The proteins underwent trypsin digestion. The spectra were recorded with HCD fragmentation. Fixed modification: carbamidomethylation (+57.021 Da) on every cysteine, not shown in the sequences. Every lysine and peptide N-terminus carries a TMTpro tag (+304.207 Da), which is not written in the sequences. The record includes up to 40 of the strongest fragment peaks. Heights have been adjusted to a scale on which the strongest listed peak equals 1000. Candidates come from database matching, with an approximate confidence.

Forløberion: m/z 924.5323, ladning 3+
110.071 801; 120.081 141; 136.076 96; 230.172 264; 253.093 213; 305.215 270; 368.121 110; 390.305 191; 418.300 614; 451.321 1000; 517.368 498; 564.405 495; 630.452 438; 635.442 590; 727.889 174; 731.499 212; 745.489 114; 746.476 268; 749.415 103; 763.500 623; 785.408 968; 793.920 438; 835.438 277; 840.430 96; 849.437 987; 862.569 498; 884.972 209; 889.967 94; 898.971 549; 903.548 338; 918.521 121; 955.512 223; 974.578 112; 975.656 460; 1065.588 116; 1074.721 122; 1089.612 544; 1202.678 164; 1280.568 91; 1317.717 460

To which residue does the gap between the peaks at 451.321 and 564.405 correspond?
Subtraction gives 113.084, which matches the residue mass of leucine or isoleucine (L/I) (113.084).

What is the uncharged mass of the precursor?
2770.575 Da, i.e. (m/z − 1.00728) × 3.

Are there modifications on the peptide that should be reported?
None to report.

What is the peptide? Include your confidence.
IVITGDADIDHDQVLVQAIK
Certainty: very strong

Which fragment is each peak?
| m/z | ion |
|---|---|
| 451.321 | y1 |
| 849.437 | b13^2 |
| 785.408 | b12^2 |
| 110.071 | immonium H |
| 763.500 | y4 |
| 418.300 | b1 |
| 635.442 | y3 |
| 898.971 | b14^2 |
| 1089.612 | b8 |
| 862.569 | y5 |
| 517.368 | b2 |
| 564.405 | y2 |
| 1317.717 | b10 |
| 975.656 | y6 |
| 630.452 | b3 |
| 903.548 | b6 |
| 305.215 | cleaved tag |
| 746.476 | y4-NH3 |
| 955.512 | b15^2 |
| 253.093 | internal DH |
| 731.499 | b4 |
| 390.305 | a1 |
| 727.889 | b11^2 |
| 1074.721 | y7 |
| 918.521 | parent-H2O^3 |
| 745.489 | y4-H2O |
| 974.578 | b7 |
| 368.121 | internal DHD |
| 840.430 | b13-H2O^2 |
| 889.967 | b14-H2O^2 |

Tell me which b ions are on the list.
b1, b2, b3, b4, b6, b7, b8, b10, b11, b12, b13, b14 and b15.